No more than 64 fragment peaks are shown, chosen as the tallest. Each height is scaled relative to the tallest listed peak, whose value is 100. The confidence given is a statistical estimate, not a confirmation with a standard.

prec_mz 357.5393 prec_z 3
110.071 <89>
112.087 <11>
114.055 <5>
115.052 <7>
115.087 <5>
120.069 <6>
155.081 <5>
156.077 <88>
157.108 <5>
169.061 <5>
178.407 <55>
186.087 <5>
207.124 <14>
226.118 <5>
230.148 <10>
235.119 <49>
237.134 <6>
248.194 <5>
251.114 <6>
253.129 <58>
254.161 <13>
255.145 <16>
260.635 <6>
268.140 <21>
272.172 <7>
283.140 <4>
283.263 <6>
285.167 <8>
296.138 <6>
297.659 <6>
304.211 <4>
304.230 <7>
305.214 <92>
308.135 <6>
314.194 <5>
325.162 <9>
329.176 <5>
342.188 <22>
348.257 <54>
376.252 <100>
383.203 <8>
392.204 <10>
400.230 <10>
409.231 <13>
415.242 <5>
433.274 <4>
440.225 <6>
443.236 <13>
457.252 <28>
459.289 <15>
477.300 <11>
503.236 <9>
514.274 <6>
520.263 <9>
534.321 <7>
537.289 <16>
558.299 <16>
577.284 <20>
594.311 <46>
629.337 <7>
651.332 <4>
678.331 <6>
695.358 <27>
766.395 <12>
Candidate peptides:
1. (+304.21)-ATGQRPH, probability 0.99
Modifications: a TMTpro tag on the N-terminus
Precursor mass error: +0.7 ppm
Bond coverage: 6 of 6
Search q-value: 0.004
Protein match: Tryptophan--tRNA ligase, cytoplasmic (WARS1, P23381)
Location: 123-129
Protein's organism: Homo sapiens
Stretches of unproven order: none
Ion assignments:
m/z 110.071: imm. H
m/z 112.087: imm. R-NH3
m/z 156.077: y1
m/z 186.087: internal GQ
m/z 235.119: y2-H2O
m/z 253.129: y2
m/z 254.161: internal RP
m/z 260.635: y4-NH3++
m/z 285.167: internal QR
m/z 297.659: y5++
m/z 305.214: whole tag
m/z 342.188: internal GQR
m/z 348.257: a1
m/z 376.252: b1
m/z 392.204: y3-NH3
m/z 409.231: y3
m/z 443.236: internal TGQR
m/z 459.289: b2-H2O
m/z 477.300: b2
m/z 520.263: y4-NH3
m/z 534.321: b3
m/z 537.289: y4
m/z 577.284: y5-NH3
m/z 594.311: y5
m/z 678.331: y6-NH3
m/z 695.358: y6

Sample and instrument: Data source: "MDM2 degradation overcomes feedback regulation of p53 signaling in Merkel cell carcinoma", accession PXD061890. The sample analysed here came from Homo sapiens. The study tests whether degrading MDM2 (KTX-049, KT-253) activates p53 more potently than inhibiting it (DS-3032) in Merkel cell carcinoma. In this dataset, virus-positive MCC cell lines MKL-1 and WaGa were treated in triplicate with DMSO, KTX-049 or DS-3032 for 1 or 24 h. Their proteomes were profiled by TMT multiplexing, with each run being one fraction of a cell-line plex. The digesting enzyme was trypsin. Mass spectrometer Orbitrap Fusion Lumos, fragmentation HCD.